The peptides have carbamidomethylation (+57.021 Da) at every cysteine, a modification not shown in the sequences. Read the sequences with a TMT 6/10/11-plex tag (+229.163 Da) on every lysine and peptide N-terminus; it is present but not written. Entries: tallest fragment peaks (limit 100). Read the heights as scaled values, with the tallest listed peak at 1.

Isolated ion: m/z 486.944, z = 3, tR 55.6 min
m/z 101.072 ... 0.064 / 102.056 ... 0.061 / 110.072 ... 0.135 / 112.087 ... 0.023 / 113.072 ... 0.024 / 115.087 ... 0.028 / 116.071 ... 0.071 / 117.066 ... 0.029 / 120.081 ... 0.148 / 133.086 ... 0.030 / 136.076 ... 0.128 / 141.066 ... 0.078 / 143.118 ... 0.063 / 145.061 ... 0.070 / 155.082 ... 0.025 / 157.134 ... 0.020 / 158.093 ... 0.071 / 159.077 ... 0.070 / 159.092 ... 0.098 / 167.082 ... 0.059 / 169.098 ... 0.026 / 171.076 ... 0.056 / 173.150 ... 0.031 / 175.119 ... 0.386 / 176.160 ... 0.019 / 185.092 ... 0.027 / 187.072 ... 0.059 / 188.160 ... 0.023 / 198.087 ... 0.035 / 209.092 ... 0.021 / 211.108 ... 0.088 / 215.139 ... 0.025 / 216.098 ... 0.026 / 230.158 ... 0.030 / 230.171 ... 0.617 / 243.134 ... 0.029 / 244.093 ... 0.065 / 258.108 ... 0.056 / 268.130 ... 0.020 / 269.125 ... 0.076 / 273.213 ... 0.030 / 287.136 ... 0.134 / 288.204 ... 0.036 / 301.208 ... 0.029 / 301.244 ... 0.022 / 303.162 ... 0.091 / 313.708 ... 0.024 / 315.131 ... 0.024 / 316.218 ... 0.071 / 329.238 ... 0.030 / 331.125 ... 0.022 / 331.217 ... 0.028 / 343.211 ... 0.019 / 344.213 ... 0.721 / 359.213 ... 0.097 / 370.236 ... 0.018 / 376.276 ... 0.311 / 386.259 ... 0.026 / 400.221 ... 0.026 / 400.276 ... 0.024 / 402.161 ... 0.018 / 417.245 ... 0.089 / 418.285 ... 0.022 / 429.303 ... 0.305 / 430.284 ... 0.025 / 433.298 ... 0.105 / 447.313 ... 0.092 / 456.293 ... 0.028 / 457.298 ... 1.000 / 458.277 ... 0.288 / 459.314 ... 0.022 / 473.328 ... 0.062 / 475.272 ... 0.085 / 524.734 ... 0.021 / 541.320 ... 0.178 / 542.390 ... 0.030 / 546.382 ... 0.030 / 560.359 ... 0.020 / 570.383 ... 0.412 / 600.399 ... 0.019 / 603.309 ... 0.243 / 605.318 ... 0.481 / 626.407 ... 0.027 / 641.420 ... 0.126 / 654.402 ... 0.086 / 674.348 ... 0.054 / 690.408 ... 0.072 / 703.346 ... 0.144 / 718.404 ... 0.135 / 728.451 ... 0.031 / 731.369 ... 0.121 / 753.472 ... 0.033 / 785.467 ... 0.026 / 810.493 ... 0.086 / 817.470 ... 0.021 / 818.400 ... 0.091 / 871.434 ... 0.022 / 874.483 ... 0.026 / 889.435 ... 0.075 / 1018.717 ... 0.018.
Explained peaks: y1 = 175.119, y3 = 417.245, y5 = 603.309, y6 = 674.348, y7 = 731.369, y8 = 818.400, y9 = 889.435, b1 = 344.213, b2 = 457.298, b3 = 570.383, b4 = 641.420, b5 = 728.451, b6 = 785.467, y1-NH3 = 158.093, y2-NH3 = 287.136, y3-NH3 = 400.221, y9-H2O = 871.434, a1 = 316.218, a2 = 429.303, a3 = 542.390, internal-SG-CO = 117.066, internal-AS-H2O = 141.066, internal-SG = 145.061, internal-AS = 159.077, internal-AD = 187.072, internal-ASG-H2O = 198.087, internal-IE-CO = 215.139, internal-ASG = 216.098, internal-IE = 243.134, internal-GAD = 244.093, internal-ADA = 258.108, internal-GADA = 315.131, internal-SGAD = 331.125, E immonium = 102.056, R-NH3 immonium = 112.087, intact tag = 230.171
Candidate: NLLASGADAIER
Est. probability: 0.99
Lower-ranked matches: none in contention
Elemental formula: C59[13C]4H108N17[15N]O21 | Calculated monoisotopic mass: 1457.8041 Da | Intensity explained: 56% | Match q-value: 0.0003 | Taxon: Mus musculus

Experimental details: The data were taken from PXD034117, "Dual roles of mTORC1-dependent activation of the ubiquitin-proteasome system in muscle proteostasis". The sample originates from Mus musculus. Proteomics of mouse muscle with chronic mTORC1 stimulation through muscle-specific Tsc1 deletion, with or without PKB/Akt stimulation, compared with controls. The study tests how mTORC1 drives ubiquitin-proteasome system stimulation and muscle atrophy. The sample: material: skeletal muscle. Cleavage enzyme: trypsin. Spectra from Q Exactive HF.